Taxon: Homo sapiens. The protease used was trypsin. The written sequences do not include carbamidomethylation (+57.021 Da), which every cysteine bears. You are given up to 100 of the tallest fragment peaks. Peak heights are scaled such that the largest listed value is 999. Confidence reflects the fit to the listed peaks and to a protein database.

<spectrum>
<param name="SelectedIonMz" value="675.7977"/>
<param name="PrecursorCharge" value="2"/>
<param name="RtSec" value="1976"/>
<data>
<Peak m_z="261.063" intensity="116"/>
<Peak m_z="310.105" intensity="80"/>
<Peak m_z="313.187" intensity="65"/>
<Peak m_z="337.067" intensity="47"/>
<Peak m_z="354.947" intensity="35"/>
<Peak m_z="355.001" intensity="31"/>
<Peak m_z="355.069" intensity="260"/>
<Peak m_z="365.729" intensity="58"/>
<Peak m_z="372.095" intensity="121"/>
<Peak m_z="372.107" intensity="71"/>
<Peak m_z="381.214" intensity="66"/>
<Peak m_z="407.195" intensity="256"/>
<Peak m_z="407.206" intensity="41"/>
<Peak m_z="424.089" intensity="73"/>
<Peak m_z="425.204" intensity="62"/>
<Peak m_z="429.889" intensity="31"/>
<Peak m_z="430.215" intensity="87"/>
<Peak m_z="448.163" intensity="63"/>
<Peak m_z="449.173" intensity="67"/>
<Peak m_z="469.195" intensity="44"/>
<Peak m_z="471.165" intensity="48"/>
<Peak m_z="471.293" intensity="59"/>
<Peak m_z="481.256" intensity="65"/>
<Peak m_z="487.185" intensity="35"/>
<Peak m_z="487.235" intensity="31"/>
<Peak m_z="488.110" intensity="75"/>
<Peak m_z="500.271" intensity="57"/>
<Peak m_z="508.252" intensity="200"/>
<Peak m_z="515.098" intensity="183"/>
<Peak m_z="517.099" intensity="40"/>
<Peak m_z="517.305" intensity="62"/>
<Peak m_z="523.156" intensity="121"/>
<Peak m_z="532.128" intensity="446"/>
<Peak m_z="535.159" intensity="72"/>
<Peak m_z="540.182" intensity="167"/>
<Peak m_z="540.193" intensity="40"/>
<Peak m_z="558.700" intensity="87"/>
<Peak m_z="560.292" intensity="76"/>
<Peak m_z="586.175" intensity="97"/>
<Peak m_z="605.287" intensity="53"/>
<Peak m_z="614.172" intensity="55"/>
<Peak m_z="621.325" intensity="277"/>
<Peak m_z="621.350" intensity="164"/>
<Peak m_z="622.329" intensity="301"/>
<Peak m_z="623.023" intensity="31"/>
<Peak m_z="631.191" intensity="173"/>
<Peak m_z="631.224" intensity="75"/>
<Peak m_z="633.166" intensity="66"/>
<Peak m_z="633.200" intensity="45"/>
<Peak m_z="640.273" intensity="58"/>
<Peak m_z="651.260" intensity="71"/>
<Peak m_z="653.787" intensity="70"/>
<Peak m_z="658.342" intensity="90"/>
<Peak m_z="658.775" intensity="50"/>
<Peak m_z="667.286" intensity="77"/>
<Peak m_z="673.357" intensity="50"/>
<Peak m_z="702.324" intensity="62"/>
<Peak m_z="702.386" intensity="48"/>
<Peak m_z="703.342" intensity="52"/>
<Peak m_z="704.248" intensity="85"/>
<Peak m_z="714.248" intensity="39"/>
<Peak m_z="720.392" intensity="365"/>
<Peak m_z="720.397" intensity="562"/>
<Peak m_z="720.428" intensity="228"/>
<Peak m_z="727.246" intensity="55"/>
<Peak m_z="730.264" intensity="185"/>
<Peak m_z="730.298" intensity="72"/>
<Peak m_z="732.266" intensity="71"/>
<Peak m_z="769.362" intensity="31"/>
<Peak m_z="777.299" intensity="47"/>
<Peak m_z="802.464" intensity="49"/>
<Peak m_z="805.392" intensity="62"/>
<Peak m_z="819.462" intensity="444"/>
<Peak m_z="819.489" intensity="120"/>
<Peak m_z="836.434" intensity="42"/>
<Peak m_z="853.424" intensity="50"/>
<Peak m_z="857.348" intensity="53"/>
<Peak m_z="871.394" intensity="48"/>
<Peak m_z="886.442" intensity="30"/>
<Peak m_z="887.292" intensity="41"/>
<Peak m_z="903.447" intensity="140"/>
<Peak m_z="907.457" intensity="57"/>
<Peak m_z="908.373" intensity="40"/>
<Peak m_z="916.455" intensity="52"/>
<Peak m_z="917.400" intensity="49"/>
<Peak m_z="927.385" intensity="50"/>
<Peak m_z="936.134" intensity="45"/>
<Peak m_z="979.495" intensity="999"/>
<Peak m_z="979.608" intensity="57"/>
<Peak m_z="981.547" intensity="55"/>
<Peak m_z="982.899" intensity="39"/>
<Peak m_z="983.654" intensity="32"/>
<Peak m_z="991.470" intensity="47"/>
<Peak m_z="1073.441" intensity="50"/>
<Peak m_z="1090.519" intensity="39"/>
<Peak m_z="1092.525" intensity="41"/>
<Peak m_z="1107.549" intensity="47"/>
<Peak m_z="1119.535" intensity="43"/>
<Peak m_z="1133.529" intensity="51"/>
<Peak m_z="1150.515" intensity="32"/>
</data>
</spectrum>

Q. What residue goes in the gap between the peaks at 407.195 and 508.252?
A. A residue mass of 101.048, that of threonine (T), matches the observed gap of 101.057.

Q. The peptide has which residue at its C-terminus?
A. Lysine, symbol K.

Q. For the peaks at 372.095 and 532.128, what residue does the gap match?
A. For a gap of 160.033, the match is cysteine (C) with carbamidomethylation, with residue mass 160.031.

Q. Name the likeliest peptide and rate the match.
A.
1. Y[Phospho]QCVVLTEMK (confidence 99%)

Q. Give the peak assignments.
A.
407.20 → y3
508.25 → y4
621.33 → y5
720.40 → y6
819.46 → y7
979.50 → y8
1107.55 → y9
372.10 → b2
532.13 → b3
631.19 → b4
730.26 → b5
1073.44 → b8
702.39 → y6-H2O
1090.52 → y9-NH3
355.07 → b2-NH3
515.10 → b3-NH3
614.17 → b4-NH3
927.39 → b7-NH3
667.29 → precursor-NH3++
487.24 → int. QCVV